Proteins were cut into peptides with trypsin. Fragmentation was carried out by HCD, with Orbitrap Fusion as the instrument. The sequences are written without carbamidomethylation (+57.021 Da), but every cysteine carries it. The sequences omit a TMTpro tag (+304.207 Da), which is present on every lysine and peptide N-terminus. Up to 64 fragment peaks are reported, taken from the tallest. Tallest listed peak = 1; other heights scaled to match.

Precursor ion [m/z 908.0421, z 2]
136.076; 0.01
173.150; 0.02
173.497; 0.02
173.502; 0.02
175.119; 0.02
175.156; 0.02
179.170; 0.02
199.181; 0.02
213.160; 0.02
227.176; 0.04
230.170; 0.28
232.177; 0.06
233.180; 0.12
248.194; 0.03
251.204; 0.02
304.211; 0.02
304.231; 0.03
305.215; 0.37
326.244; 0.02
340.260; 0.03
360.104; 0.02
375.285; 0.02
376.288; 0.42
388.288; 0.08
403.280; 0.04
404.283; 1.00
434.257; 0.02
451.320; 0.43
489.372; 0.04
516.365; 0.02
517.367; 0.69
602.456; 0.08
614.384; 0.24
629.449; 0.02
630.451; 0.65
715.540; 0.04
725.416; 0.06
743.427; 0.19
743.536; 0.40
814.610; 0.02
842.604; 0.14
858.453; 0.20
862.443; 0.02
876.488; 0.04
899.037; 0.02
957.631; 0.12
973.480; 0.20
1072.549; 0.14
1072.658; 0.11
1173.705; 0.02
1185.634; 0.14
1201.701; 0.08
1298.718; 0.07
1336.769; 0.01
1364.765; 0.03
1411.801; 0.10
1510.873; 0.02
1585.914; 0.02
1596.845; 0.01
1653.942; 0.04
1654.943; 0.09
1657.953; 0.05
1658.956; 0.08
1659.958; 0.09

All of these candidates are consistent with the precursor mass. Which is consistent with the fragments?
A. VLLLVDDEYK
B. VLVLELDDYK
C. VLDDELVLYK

(A)

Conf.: confident
Assignments:
b1	404.283
b2	517.367
b3	630.451
y1	451.320
a1	376.288
b4	743.536
cleaved tag	305.215
y2	614.384
y5	973.480
y4	858.453
y3	743.427
b5	842.604
y6	1072.549
y7	1185.634
b6	957.631
b7	1072.658
y9	1411.801
a3	602.456
b8	1201.701
y8	1298.718
y3-H2O	725.416
int(LL)	227.176
a2	489.372
a4	715.540
b9	1364.765
int(LLL)	340.260
int(LL-CO)	199.181
int(DDE)	360.104
a5	814.610
int(LV)	213.160
a8	1173.705
p-H2O²⁺	899.037
int(LLV)	326.244
Imm-Y	136.076
a9	1336.769